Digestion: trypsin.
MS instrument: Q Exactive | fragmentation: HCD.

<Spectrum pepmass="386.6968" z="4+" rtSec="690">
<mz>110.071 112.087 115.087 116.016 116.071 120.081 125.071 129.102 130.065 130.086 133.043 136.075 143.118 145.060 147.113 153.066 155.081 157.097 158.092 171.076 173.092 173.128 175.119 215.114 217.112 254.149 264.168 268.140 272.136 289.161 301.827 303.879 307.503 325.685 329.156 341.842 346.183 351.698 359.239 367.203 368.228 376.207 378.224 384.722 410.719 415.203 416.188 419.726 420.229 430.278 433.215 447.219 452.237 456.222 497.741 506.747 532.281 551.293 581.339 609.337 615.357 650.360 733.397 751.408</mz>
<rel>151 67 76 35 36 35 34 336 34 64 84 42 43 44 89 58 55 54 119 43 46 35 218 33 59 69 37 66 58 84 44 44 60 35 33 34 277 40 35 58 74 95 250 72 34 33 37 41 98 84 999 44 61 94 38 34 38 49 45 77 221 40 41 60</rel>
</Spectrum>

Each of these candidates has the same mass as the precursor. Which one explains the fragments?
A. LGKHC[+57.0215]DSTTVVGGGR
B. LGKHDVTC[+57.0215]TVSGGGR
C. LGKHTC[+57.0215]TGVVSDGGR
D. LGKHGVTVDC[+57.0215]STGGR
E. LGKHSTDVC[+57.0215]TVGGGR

The answer is B. Counting the matched b and y ions gives 3 for A, 13 for B, 2 for C, 2 for D and 4 for E.

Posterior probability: 99%
Marked peaks: imm H = 110.071; imm R-NH3 = 112.087; imm C(cam) = 133.043; a2 = 143.118; SG internal = 145.060; y1-NH3 = 158.092; y1 = 175.119; y2-NH3 = 215.114; y5^2 = 217.112; y3-NH3 = 272.136; y3 = 289.161; b6^2 = 325.685; y4-NH3 = 329.156; y4 = 346.183; b7-H2O^2 = 367.203; b7^2 = 376.207; y5-H2O = 415.203; y5-NH3 = 416.188; y5 = 433.215; b8-H2O^2 = 447.219; b8^2 = 456.222; b9-H2O^2 = 497.741; b9^2 = 506.747; y6 = 532.281; b5 = 551.293; b6 = 650.360; b7-H2O = 733.397; b7 = 751.408